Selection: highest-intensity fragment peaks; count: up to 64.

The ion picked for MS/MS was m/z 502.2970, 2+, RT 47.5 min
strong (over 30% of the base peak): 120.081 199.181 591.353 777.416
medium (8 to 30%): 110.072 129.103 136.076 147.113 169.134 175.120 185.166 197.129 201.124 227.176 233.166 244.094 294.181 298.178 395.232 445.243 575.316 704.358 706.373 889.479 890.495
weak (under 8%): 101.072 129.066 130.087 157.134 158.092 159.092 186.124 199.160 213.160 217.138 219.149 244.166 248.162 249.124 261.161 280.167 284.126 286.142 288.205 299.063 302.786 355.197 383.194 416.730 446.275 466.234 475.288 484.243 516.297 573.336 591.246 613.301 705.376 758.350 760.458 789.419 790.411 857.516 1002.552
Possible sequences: {"IIADPVTFK": 0.99}
Mods: none
Calculated mass: 1002.5750 Da
Precursor error: +4.4 ppm
Matched intensity: 65%
Cleavages seen: 7 of 8
Neutral mass: 1002.579 Da
Cleavage: one end was not made by the enzyme
Assigned peaks: y(1) 147.113, y(2) 294.181, y(3) 395.232, y(5) 591.353, y(6) 706.373, y(7) 777.416, y(8) 890.495, b(2) 227.176, y(1)-H2O 129.103, y(1)-NH3 130.087, y(5)-H2O 573.336, a(2) 199.181, PV-CO internal 169.134, PV internal 197.129, VT internal 201.124, TF internal 249.124, PVT-H2O internal 280.167, ADP internal 284.126, PVT internal 298.178, ADPV internal 383.194, PVTF internal 445.243, Imm-F 120.081

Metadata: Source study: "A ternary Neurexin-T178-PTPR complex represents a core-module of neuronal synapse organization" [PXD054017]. Organisms in this study: Mus musculus and Rattus norvegicus. Multi-epitope affinity purifications with many antibodies against synaptic proteins, using solubilized mouse brain membranes, were analysed by label-free MS to map trans-synaptic protein networks; IgG and target-knockout APs serve as negative controls. Knockdown of the tetraspanin T178B in cultured neurons tested its role in the Neurexin-T178-PTPR core module. Proteolysis was carried out with trypsin. Fragmentation mode: HCD.